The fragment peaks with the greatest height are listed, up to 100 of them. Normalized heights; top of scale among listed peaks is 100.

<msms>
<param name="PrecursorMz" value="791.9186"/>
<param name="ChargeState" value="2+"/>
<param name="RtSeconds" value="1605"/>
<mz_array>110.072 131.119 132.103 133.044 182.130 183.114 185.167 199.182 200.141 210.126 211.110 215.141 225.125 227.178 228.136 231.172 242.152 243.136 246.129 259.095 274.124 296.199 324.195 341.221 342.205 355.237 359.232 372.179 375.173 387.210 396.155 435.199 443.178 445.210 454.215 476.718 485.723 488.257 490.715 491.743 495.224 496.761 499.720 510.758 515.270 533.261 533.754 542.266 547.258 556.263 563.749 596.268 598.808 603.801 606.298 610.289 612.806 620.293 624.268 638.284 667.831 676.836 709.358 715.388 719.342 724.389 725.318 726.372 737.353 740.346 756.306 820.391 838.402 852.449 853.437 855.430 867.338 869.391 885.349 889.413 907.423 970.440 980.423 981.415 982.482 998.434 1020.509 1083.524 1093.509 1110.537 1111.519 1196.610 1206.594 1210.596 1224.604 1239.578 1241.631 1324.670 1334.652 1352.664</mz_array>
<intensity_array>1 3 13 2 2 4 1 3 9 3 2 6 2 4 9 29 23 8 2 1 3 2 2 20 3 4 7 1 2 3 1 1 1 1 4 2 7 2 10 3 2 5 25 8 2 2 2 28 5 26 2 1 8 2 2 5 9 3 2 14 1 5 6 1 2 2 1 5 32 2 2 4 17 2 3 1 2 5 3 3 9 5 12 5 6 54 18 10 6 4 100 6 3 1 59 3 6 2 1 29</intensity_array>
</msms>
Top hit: LEEEHVTC[Carbamidomethyl]LLQVL
ID confidence: secure
Mods: carbamidomethylation on C8
Chemical formula: C69H115N17O23S
Calculated monoisotopic mass: 1581.8072 Da
Share of listed intensity explained: 77%
Bonds covered: 10 of 12
Specificity: one end was not made by the enzyme
Order not shown by the fragments: L1-E2, E4-H5
Peaks accounted for: imm(H) at 110.072 | y1 at 132.103 | imm(C(cam)) at 133.044 | int. LL-CO at 199.182 | int. QV-CO at 200.141 | a2 at 215.141 | b2-H2O at 225.125 | int. LL at 227.178 | int. QV at 228.136 | y2 at 231.172 | int. LQ at 242.152 | b2 at 243.136 | int. C[Carbamidomethyl]L-CO at 246.129 | int. EE at 259.095 | int. C[Carbamidomethyl]L at 274.124 | y3-H2O at 341.221 | y3-NH3 at 342.205 | int. LLQ at 355.237 | y3 at 359.232 | b3 at 372.179 | int. TC[Carbamidomethyl]L at 375.173 | int. C[Carbamidomethyl]LL at 387.210 | int. EEH at 396.155 | int. TC[Carbamidomethyl]LL at 488.257 | b8-H2O^2 at 490.715 | int. EEHV at 495.224 | b8^2 at 499.720 | int. C[Carbamidomethyl]LLQ at 515.270 | b9-H2O^2 at 547.258 | b9^2 at 556.263 | b10-H2O^2 at 603.801 | a5 at 610.289 | b10^2 at 612.806 | b5 at 638.284 | b11-H2O^2 at 667.831 | b11^2 at 676.836 | a6 at 709.358 | b6-H2O at 719.342 | b12^2 at 726.372 | b6 at 737.353 | b7-H2O at 820.391 | b7 at 838.402 | a8 at 970.440 | b8-H2O at 980.423 | b8 at 998.434 | a9 at 1083.524 | b9-H2O at 1093.509 | b9 at 1111.519 | a10 at 1196.610 | b10-H2O at 1206.594 | b10 at 1224.604 | a11 at 1324.670 | b11-H2O at 1334.652 | b11 at 1352.664

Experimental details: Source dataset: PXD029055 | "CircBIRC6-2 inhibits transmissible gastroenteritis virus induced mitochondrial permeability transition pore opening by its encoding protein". This one is from Sus scrofa domesticus. IPEC-J2 cells transfected with Flag-BIRC6-236aa for 48 h, then infected with TGEV at 1 MOI for 12 h. Lysates immunoprecipitated with anti-Flag or IgG on protein A/G agarose, run on SDS-PAGE, trypsin digested, nanoLC-MS/MS on Orbitrap (DDA). Sample details: strain: IPEC-J2; material: cells; genotype: overexpression of Flag-BIRC6-236aa; treatment: TGEV infection; dose: 1 MOI; time: 12 h after infection. enzyme=trypsin. These are HCD spectra acquired on Orbitrap Fusion Lumos.